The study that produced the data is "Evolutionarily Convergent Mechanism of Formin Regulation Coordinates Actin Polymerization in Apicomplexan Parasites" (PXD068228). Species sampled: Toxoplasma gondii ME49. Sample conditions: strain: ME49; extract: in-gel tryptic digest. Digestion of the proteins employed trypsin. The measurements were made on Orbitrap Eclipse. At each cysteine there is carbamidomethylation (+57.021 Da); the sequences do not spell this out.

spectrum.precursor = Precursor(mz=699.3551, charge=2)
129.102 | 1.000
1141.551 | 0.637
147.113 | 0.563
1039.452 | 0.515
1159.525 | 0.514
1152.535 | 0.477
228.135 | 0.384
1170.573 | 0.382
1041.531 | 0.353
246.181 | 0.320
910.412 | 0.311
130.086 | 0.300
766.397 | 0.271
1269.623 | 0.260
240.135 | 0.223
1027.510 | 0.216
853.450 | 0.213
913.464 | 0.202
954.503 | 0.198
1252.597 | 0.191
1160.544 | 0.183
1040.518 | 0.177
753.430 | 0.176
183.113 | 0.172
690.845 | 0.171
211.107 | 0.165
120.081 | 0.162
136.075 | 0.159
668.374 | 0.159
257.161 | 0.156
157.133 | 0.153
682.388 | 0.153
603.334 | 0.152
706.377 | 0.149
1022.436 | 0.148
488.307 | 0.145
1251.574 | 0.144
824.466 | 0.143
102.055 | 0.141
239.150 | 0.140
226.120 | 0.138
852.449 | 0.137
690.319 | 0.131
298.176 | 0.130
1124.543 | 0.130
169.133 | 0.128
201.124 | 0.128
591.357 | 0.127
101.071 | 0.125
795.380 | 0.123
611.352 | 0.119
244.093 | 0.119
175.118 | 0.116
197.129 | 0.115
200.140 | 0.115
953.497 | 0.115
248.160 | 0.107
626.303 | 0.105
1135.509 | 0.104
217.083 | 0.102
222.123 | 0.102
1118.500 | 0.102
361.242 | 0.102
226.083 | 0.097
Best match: KQNNFYDELVK
Posterior probability: 99%
Runners-up: none
Modified residues: none
Formula: C63H96N16O20
Matched intensity: 53%
Cleavages seen: 10 of 10
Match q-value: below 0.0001
Organism: Toxoplasma gondii
Measured neutral mass: 1396.696 Da
Order taken from the database: none
Fragment annotation:
ion	m/z
y1	147.113
y2	246.181
y4	488.307
y5	603.334
y6	766.397
y7	913.464
y8	1027.510
y9	1141.551
y10	1269.623
b2	257.161
b6	795.380
b7	910.412
b8	1039.452
b9	1152.535
b10 2+	626.303
y1-H2O	129.102
y1-NH3	130.086
b2-H2O	239.150
b2-NH3	240.135
b9-NH3	1135.509
a9	1124.543
prec-NH3 2+	690.845
imm. Q	101.071
imm. E	102.055
imm. F	120.081
imm. Y	136.075